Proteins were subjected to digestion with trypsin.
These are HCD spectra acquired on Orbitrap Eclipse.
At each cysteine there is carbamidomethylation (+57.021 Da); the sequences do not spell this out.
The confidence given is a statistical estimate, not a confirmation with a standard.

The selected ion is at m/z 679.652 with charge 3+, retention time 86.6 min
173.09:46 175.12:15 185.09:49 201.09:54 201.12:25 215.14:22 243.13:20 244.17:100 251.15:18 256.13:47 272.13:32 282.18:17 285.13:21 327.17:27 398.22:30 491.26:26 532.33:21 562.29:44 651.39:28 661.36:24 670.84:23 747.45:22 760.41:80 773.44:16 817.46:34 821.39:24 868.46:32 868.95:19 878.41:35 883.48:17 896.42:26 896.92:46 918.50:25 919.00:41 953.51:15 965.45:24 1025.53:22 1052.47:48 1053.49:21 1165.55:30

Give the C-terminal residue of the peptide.
Arginine, written R.

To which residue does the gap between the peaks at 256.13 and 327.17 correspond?
Measured gap 71.04 versus residue mass 71.04: a match to alanine (A).

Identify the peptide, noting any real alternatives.
(ac)-AAAATCGAGVLSSGCVASTAGR (very strong)

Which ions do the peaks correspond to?
mz,ion
175.12,y1
185.09,b2
256.13,b3
327.17,b4
491.26,y5
562.29,y6
661.36,y7
821.39,y8
878.41,y9
965.45,y10
1052.47,y11
1165.55,y12

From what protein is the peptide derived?
Elongator complex protein 4 (Elp4, A0A9J7JU71), residues 2 to 23.

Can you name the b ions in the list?
b2, b3 and b4.

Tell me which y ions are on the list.
y1, y5, y6, y7, y8, y9, y10, y11 and y12.

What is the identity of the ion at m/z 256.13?
m/z 256.13 represents b3, namely the first 3 residues (AAA), charge 1+.